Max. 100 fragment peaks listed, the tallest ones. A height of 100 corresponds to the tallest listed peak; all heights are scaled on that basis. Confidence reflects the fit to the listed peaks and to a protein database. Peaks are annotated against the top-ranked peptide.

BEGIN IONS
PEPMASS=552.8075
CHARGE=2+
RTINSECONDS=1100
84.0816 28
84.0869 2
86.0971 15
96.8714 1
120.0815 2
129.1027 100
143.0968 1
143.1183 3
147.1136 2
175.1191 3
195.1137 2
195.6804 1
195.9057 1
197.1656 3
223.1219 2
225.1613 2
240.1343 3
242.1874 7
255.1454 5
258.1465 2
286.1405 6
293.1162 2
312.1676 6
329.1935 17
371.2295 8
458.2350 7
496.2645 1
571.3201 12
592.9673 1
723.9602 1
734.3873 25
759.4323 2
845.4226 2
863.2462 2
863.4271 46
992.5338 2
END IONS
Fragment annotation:
- 175.12: y_1 +R
- 329.19: y_3 +GP
- 458.24: y_4 +E
- 571.32: y_5 +L
- 734.39: y_6 +Y
- 863.43: y_7 +E
- 496.26: y_8^2+ +K
- 242.19: b_2 +LK
- 371.23: b_3 +E
- 255.15: y_2-NH3
- 312.17: y_3-NH3
- 845.42: y_7-H2O
- 225.16: b_2-NH3
- 240.13: internal KE-H2O
- 258.15: internal KE
- 293.12: internal EY
- 84.08: K-NH3 immonium
- 86.10: L/I immonium
Interpretation: LKEYLEGPR, probability 0.99
Mods: none
Monoisotopic mass: 1103.5975 Da
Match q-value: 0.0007
Stretches of unproven order: G7-P8

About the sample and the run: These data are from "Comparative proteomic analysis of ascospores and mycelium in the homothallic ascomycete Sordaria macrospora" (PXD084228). Sampled organism(s): Sordaria macrospora. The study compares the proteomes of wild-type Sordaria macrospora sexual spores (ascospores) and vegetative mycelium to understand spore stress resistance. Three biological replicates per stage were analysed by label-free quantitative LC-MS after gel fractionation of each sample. Sample details: genotype: wild type; medium: SWG medium. The protein sample was treated with trypsin for digestion. Run on Q Exactive HF, fragmented with HCD.